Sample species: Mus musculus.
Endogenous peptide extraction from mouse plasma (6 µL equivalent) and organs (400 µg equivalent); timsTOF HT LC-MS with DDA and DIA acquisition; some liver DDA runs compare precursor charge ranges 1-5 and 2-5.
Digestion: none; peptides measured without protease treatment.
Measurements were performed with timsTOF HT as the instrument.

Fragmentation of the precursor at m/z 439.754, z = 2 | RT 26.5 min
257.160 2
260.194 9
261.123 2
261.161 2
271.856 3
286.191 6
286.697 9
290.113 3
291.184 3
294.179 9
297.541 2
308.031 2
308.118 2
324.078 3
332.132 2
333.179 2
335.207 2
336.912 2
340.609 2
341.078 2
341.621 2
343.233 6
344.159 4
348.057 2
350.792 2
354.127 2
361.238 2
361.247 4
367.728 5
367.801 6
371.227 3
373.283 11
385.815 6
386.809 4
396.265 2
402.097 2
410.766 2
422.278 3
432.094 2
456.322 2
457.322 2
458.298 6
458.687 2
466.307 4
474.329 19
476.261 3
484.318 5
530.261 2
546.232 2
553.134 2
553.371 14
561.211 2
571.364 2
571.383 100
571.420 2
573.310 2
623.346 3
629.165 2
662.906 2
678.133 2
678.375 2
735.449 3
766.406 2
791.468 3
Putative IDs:
#1 SGYPTLKI | toss-up
#2 SGYPTIKI | toss-up
These differ only by I and L, which have the same mass.
Measured neutral mass: 877.493 Da
Peak annotations, taking the likeliest candidate: 260.194 is y2; 261.123 is internal YP; 286.191 is y5++; 290.113 is b3-H2O; 343.233 is internal TLK; 367.728 is y6++; 373.283 is y3; 456.322 is y4-H2O; 474.329 is y4; 553.371 is y5-H2O; 571.383 is y5; 791.468 is y7